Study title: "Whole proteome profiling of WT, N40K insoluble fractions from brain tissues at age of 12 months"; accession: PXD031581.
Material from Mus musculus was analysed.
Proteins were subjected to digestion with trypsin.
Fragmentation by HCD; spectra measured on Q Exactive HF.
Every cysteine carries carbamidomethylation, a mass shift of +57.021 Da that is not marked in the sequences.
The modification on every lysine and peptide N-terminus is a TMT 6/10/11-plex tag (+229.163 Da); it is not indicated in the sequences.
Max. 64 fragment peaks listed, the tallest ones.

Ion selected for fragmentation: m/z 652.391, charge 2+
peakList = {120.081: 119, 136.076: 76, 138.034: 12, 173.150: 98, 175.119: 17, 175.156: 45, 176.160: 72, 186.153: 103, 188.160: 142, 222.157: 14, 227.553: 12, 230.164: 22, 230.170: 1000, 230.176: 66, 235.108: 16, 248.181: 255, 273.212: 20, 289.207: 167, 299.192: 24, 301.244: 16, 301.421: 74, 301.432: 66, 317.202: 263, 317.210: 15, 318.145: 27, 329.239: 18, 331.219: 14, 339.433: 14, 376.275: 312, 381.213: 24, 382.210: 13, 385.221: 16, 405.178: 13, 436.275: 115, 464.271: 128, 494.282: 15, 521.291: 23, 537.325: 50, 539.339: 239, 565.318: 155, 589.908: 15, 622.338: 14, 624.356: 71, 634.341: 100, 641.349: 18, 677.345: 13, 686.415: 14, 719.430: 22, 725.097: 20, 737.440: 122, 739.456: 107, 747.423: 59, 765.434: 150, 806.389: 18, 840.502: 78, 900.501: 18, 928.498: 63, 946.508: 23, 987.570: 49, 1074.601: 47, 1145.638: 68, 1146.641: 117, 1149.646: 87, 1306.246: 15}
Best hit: SFTSLYK, secure
Modified residues: only the fixed ones
Molecular formula: C56[13C]8H100N10[15N]2O16
Monoisotopic mass: 1302.7589 Da
Source protein: Centrosomal protein of 170 kDa (Cep170, Q6A065)
Location: 950-956
Order not fixed by the main ion series: S4-L5
Fragment annotation:
376.275: y_1
539.339: y_2
739.456: y_4
840.502: y_5
987.570: y_6
317.202: b_1
464.271: b_2
565.318: b_3
765.434: b_5
928.498: b_6
634.341: b_4-H2O
747.423: b_5-H2O
289.207: a_1
436.275: a_2
537.325: a_3
737.440: a_5
900.501: a_6
120.081: immonium F
136.076: immonium Y
230.170: intact tag